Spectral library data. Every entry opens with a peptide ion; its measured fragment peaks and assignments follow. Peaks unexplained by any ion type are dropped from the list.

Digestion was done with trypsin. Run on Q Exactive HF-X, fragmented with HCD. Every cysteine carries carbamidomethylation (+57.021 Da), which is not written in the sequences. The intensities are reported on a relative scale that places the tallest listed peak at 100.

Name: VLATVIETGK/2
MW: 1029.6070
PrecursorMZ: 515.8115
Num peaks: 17
72.0813 51 imm. V
74.0605 16 imm. T
84.0449 12 imm. E-H2O
84.0812 19 imm. K-NH3
86.0968 100 imm. L/I
102.0552 7 imm. E
129.1021 30 y1-H2O
130.0861 11 y1-NH3
147.1125 28 y1
185.1645 41 a2
187.1075 5 y2-NH3
213.1594 23 b2
305.1819 6 y3
385.2462 11 b4
547.3054 7 y5
628.3625 7 y6-H2O
818.4597 16 y8
Match confidence: almost certain

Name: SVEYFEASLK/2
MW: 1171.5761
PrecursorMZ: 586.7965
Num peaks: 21
84.0448 9 imm. E-H2O
84.0811 22 imm. K-NH3
86.0968 100 imm. L/I
102.0551 12 imm. E
120.0807 29 imm. F
129.1021 44 y1-H2O
130.0862 13 y1-NH3
136.0753 24 imm. Y
147.1125 22 y1
159.1125 69 a2
187.1074 24 b2
201.1226 6 internal SL
260.1960 5 y2
277.1166 4 internal FE
316.1493 4 b3
347.2274 6 y3
418.2650 6 y4
547.3076 5 y5
694.3779 10 y6
857.4313 8 y7
986.4813 16 y8
Match confidence: almost certain

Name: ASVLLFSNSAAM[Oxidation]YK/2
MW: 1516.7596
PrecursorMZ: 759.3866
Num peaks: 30
120.0805 26 imm. F
129.1018 25 y1-H2O
130.0856 12 y1-NH3
136.0751 27 imm. Y
147.1127 18 y1
159.0761 11 b2
185.1634 9 internal VL-CO
187.1070 6 internal SV
199.1805 13 internal LL-CO
213.1584 11 internal VL
227.1747 17 internal LL
240.1336 100 b3-H2O
258.1428 48 b3
310.1740 9 y2
343.2342 22 a4
353.2174 16 b4-H2O
371.2283 38 b4
393.2118 6 y3-CH4SO
457.2081 14 y3
466.3030 7 b5-H2O
484.3134 7 b5
528.2453 16 y4
599.2818 6 y5
686.3130 14 y6
800.3506 17 y7
887.3920 40 y8
970.4592 35 y9-CH4SO
1034.4584 59 y9
1147.5427 37 y10
1260.6091 7 y11
Match confidence: almost certain

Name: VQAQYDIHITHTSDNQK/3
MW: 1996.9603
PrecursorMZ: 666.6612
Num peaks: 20
147.1129 27 y1
200.1023 36 internal QA
211.1081 46 b2-NH3
215.1404 18 internal IT
228.1341 100 b2
258.1454 18 y2-NH3
299.1717 14 b3
389.2154 21 y3
478.1919 14 internal AQYD
590.7831 17 y10^2
591.2836 28 y5
647.3359 35 y11^2
692.3209 18 y6
786.3756 35 y13^2
841.8932 24 y14-NH3^2
885.9173 74 y15^2
930.4228 66 y8
941.4401 31 y16-NH3^2
1043.5038 29 y9
1180.5771 40 y10
Match confidence: almost certain

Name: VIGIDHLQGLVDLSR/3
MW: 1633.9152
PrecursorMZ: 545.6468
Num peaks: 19
158.0916 9 y1-NH3
175.1185 51 y1
185.1645 74 a2
213.1596 13 b2
245.1278 13 y2-NH3
318.1812 27 b6^2
375.2325 19 y3
490.2610 100 y4
569.3173 13 y10^2
573.3278 8 b11^2
589.3292 8 y5
626.8365 9 y11^2
627.3331 10 y11^2 13C
711.8878 36 y13^2
759.4337 23 y7
768.4270 15 y14^2
870.4683 11 y8-NH3
887.4968 27 y8
1000.5808 14 y9
Match confidence: almost certain